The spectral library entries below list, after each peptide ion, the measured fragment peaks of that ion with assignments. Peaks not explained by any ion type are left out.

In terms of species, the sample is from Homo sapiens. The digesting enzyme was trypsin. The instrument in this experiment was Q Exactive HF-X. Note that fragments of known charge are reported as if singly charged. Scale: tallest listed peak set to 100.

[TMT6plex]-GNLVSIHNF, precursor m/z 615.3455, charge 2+
110.071 100 <imm H>
120.081 5 <imm F>
230.170 86 <whole tag>
263.103 5 <y_2-NH3>
417.188 7 <y_3>
486.324 9 <a_3>
514.319 28 <b_3>
585.393 5 <a_4>
613.387 27 <b_4>
672.424 5 <a_5>
682.409 23 <b_5-H2O>
700.419 59 <b_5>
785.509 10 <a_6>
795.493 8 <b_6-H2O>
813.504 13 <b_6>
Certainty: probable

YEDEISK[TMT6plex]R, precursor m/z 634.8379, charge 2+
102.055 3 <imm E>
112.087 5 <imm R-NH3>
136.076 47 <imm Y>
158.093 6 <y_1-NH3>
175.119 30 <y_1>
230.170 26 <whole tag>
265.118 15 <a_2>
293.113 8 <b_2>
374.119 2 <internal-EDE>
408.140 7 <b_3>
422.266 3 <y_5-H2O^2>
509.189 2 <a_4>
515.352 2 <y_2-NH3>
537.183 4 <b_4>
602.383 12 <y_3-NH3>
619.410 2 <y_3>
715.468 3 <y_4-NH3>
732.493 13 <y_4>
861.536 32 <y_5>
959.540 2 <y_6-NH3>
976.563 18 <y_6>
1105.606 4 <y_7>
1268.670 100 <precursor>
Certainty: secure

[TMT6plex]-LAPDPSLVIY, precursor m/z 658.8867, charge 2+
136.076 10 <imm Y>
167.081 19 <internal-PS-H2O>
182.081 7 <y_1>
185.092 4 <internal-PS>
185.165 11 <internal-LV-CO>
213.087 3 <internal-PD>
213.159 5 <internal-LV>
230.170 30 <whole tag>
280.165 4 <internal-PSL-H2O>
295.165 12 <y_2>
298.176 2 <internal-PSL>
315.258 3 <a_1>
343.253 11 <b_1>
386.295 3 <a_2>
414.291 36 <b_2>
626.371 100 <b_4>
723.425 2 <b_5>
782.460 6 <a_6>
792.445 96 <b_6-H2O>
810.455 61 <b_6>
895.545 15 <a_7>
905.529 3 <b_7-H2O>
923.540 38 <b_7>
994.610 2 <a_8>
1022.608 10 <b_8>
Certainty: secure

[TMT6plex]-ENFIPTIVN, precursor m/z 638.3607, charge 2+
120.081 16 <imm F>
133.061 28 <y_1>
171.113 8 <internal-PT-CO>
181.097 27 <internal-PT-H2O>
185.165 5 <internal-IV-CO>
199.108 16 <internal-PT>
213.160 2 <internal-IV>
215.103 6 <y_2-NH3>
230.170 40 <whole tag>
232.129 14 <y_2>
294.182 12 <internal-IPT-H2O>
312.192 10 <internal-IPT>
331.218 2 <a_1>
359.213 6 <b_1>
445.261 2 <a_2>
473.256 27 <b_2>
592.330 30 <a_3>
620.325 100 <b_3>
705.413 18 <a_4>
733.409 94 <b_4>
830.462 2 <b_5>
903.515 3 <a_6>
913.498 28 <b_6-H2O>
931.510 24 <b_6>
1026.582 2 <b_7-H2O>
1044.595 2 <b_7>
Certainty: secure

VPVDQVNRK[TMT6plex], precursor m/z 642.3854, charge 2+
169.133 10 <a_2>
197.128 9 <b_2>
230.170 13 <whole tag>
312.155 4 <internal-PVD>
343.161 1 <internal-VDQ>
376.275 6 <y_1>
411.223 1 <b_4>
440.213 3 <internal-PVDQ>
486.277 1 <y_6-NH3^2>
511.287 1 <a_5>
539.283 2 <b_5>
544.324 1 <y_7^2>
629.394 5 <y_3-NH3>
633.379 2 <precursor-H2O^2>
646.419 1 <y_3>
728.462 2 <y_4-NH3>
745.488 1 <y_4>
856.521 3 <y_5-NH3>
873.546 32 <y_5>
971.547 5 <y_6-NH3>
988.576 4 <y_6>
1070.615 2 <y_7-NH3>
1087.641 4 <y_7>
1167.669 8 <y_8-NH3>
1184.695 46 <y_8>
1283.762 100 <precursor>
Certainty: secure